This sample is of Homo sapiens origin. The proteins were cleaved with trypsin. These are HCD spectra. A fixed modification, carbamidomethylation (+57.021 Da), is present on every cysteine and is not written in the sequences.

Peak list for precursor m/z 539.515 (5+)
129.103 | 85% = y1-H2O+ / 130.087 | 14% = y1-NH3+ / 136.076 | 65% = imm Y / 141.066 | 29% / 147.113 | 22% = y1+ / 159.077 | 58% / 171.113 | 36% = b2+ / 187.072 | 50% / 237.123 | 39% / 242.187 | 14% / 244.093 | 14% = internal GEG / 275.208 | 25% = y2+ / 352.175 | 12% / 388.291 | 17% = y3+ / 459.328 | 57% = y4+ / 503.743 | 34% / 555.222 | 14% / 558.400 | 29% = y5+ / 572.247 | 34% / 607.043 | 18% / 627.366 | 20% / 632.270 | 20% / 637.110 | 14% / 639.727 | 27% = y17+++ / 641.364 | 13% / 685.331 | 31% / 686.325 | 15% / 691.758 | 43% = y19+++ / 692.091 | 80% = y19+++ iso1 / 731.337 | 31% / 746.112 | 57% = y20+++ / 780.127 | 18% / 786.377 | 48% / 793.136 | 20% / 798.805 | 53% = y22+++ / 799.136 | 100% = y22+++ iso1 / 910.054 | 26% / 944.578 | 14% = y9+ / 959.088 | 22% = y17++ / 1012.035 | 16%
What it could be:
1. IGEGTYGVVYKARNKLTGEVVALKK | 0.90
Molecular formula: C122H205N33O35
Theoretical neutral mass: 2692.5276 Da
Intensity explained: 57%
Cleavages seen: 11 of 24
Protein: Cyclin-dependent kinase 2 (CDK2, P24941)
Order not shown by the fragments: I1-G2, G4-T5, G7-V8, V9-L16, T17-V20